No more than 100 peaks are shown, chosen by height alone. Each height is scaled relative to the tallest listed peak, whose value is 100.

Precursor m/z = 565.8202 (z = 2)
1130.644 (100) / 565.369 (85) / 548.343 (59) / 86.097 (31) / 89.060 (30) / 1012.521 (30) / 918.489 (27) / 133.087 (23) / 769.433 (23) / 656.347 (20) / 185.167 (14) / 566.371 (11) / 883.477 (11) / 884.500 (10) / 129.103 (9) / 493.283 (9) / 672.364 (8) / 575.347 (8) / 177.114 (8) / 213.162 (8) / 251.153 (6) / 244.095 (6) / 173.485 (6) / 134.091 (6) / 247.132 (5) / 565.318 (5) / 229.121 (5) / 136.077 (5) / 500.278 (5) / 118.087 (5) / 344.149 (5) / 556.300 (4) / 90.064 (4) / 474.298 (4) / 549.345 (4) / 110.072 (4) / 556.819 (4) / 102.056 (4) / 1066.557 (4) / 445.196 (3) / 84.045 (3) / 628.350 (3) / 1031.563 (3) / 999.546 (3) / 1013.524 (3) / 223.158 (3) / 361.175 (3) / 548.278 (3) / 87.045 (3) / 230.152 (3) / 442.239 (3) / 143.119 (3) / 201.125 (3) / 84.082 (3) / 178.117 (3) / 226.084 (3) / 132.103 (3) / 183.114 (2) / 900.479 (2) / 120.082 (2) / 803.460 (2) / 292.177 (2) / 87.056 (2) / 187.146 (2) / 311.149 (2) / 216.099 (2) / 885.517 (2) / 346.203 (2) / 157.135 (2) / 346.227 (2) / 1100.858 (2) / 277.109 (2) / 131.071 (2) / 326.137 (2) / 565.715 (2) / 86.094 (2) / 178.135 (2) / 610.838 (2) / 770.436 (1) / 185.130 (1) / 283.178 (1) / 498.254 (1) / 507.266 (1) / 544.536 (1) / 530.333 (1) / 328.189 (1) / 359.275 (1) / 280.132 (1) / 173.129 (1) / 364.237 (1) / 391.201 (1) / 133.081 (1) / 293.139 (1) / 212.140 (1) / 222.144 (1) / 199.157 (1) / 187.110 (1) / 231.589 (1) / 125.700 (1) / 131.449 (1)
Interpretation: VLDDLTKVDL (0.99)
Modified residues: none
Matched intensity: 33%
Backbone bonds with an ion: 8 of 9
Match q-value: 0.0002
Species: Homo sapiens
Neutral mass: 1129.626 Da
Order not fixed by the main ion series: D4-L5
Explained peaks: 132.10: y1+ | 247.13: y2+ | 346.20: y3+ | 474.30: y4+ | 575.35: y5+ | 803.46: y7+ | 918.49: y8+ | 1031.56: y9+ | 213.16: b2+ | 328.19: b3+ | 556.30: b5+ | 999.55: b9+ | 500.28: b9++ | 229.12: y2-H2O+ | 900.48: y8-H2O+ | 185.17: a2+ | 556.82: precursor-H2O++ | 1130.64: precursor+ | 344.15: int LDD | 445.20: int DDLT | 84.08: immonium K-NH3 | 86.10: immonium L/I

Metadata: Organism: Homo sapiens. There was no protease digestion in this experiment. Source instrument: Orbitrap Fusion.